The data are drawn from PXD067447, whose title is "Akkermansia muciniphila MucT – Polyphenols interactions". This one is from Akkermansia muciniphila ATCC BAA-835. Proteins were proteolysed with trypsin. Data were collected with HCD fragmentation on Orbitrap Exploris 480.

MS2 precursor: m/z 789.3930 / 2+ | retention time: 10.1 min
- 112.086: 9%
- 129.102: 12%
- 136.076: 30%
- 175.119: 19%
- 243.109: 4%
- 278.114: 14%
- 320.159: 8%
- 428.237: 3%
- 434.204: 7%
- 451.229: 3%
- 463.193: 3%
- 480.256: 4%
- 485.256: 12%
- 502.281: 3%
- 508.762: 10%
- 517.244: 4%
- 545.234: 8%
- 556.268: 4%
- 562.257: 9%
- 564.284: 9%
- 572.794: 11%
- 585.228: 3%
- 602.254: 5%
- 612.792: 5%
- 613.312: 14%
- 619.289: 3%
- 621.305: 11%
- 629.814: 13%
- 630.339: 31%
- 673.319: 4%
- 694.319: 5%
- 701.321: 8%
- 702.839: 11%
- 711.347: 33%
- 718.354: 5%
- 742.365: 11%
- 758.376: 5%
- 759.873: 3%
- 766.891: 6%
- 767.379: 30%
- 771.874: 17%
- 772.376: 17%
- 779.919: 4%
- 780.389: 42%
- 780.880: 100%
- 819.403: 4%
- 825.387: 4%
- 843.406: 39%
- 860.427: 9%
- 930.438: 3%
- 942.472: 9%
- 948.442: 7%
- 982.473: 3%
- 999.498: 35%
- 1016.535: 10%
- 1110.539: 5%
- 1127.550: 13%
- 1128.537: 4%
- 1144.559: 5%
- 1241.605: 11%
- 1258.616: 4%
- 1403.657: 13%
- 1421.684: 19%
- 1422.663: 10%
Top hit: GVYNQGVTEQGNRR
Est. probability: 99%
Mods: none
Formula: C64H104N24O23
Monoisotopic mass: 1576.7706 Da
Precursor error: +0.5 ppm
Matched intensity: 82%
Protein: Putative lipoprotein (Amuc_2001, B2UP41)
Organism: Akkermansia muciniphila
Measured neutral mass: 1576.771 Da
Stretches of unproven order: G1-V2, G11-R13
Matched peaks:
| m/z | ion |
|---|---|
| 112.086 | imm R-17 |
| 129.102 | a2 |
| 136.076 | imm Y |
| 175.119 | y1 |
| 243.109 | int NQ |
| 278.114 | int YN |
| 320.159 | b3 |
| 428.237 | y3-17 |
| 434.204 | b4 |
| 463.193 | int YNQG |
| 480.256 | y8^2+ |
| 485.256 | y4-17 |
| 502.281 | y4 |
| 508.762 | y9^2+ |
| 545.234 | b5-17 |
| 562.257 | b5 |
| 564.284 | y10-17^2+ |
| 572.794 | y10^2+ |
| 602.254 | b6-17 |
| 613.312 | y5-17 |
| 619.289 | b6 |
| 621.305 | y11-17^2+ |
| 629.814 | y11^2+ |
| 630.339 | y5 |
| 701.321 | b7-17 |
| 702.839 | y12-17^2+ |
| 711.347 | y12^2+ |
| 718.354 | b7 |
| 742.365 | y6-17 |
| 780.389 | precursor-18^2+ |
| 780.880 | precursor-17^2+ |
| 819.403 | b8 |
| 843.406 | y7-17 |
| 860.427 | y7 |
| 930.438 | b9-18 |
| 942.472 | y8-17 |
| 948.442 | b9 |
| 999.498 | y9-17 |
| 1016.535 | y9 |
| 1127.550 | y10-17 |
| 1241.605 | y11-17 |
| 1258.616 | y11 |
| 1403.657 | b13 |
| 1421.684 | y12 |